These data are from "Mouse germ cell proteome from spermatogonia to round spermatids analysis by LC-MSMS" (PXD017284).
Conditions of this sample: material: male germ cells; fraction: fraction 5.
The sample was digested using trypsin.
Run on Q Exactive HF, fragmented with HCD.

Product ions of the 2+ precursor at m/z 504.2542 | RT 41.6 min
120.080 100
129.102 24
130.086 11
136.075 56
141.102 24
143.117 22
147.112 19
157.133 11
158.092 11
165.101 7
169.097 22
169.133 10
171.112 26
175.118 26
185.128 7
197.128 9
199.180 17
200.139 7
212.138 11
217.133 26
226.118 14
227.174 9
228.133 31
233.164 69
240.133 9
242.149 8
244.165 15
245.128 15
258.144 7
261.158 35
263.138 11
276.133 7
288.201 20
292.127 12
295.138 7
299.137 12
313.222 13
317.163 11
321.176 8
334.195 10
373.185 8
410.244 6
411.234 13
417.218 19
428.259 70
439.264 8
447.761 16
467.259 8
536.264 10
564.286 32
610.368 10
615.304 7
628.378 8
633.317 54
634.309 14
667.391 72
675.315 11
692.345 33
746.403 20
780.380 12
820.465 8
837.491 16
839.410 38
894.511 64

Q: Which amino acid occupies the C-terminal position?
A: R = arginine.

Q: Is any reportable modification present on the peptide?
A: Modifications to report: none.

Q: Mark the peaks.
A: 120.080 -> Imm-F; 141.102 -> a2; 158.092 -> y1-NH3; 169.097 -> b2; 175.118 -> y1; 373.185 -> int PFQ; 417.218 -> y4; 564.286 -> y5; 675.315 -> y6-NH3; 692.345 -> y6; 839.410 -> y7

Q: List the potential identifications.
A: APFQFGGQR, secure

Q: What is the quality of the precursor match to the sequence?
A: Expected m/z 504.2565; deviation -4.6 ppm.

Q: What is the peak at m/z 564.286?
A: At m/z 564.286 the ion is y5, which denotes the last 5 residues (FGGQR), charge 1+.

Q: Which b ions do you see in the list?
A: b2.

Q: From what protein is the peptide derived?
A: Death-inducer obliterator 1 (Dido1, Q8C9B9), residues 1896 to 1904.